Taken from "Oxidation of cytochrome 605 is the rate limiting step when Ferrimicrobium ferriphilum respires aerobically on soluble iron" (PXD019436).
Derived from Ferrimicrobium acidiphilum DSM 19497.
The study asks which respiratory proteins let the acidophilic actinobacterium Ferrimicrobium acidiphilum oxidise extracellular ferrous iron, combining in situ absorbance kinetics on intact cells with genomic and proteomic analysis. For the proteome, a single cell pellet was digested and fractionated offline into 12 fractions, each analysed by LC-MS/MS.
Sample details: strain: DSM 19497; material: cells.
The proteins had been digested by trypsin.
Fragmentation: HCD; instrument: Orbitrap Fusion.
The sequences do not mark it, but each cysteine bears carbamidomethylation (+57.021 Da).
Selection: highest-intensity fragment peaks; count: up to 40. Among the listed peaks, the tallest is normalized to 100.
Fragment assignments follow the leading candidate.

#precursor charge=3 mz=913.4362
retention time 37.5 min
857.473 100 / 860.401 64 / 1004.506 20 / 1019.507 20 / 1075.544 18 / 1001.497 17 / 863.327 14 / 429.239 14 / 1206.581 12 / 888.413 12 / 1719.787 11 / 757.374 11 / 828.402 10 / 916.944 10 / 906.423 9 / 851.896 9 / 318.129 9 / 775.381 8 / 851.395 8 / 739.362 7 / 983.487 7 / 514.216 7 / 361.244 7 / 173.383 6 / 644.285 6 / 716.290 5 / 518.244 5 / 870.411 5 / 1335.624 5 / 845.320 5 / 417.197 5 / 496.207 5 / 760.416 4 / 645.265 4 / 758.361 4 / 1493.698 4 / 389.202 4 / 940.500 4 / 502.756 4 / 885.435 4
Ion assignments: {"361.244": "y3+", "760.416": "y7+", "857.473": "y8+", "429.239": "y8++", "1004.506": "y9+", "502.756": "y9++", "1075.544": "y10+", "1206.581": "y11+", "1335.624": "y12+", "1493.698": "y14+", "1719.787": "y16+", "860.401": "y16++", "916.944": "y17++", "318.129": "b3+", "417.197": "b4+", "518.244": "b5+", "775.381": "b8+", "906.423": "b9+", "1019.507": "b10+", "828.402": "y16-CH4SO++", "851.395": "y16-H2O++", "644.285": "b7-H2O+", "757.374": "b8-H2O+", "888.413": "b9-H2O+", "1001.497": "b10-H2O+", "389.202": "a4+", "514.216": "int(PEGTE)", "851.896": "y16-H2O++ iso1"}
Peptide: TTDVTGSIMLPEGTEMAM[+15.9949]PGDNITIK, 99%
PTMs: oxidation on M18
Bond coverage: 14 of 25
Organism: Ferrimicrobium acidiphilum
Precursor neutral mass: 2737.287 Da
Order taken from the database: T1-D3, G6-I8, P11-E12, G13-T14, G20-I23, T24-K26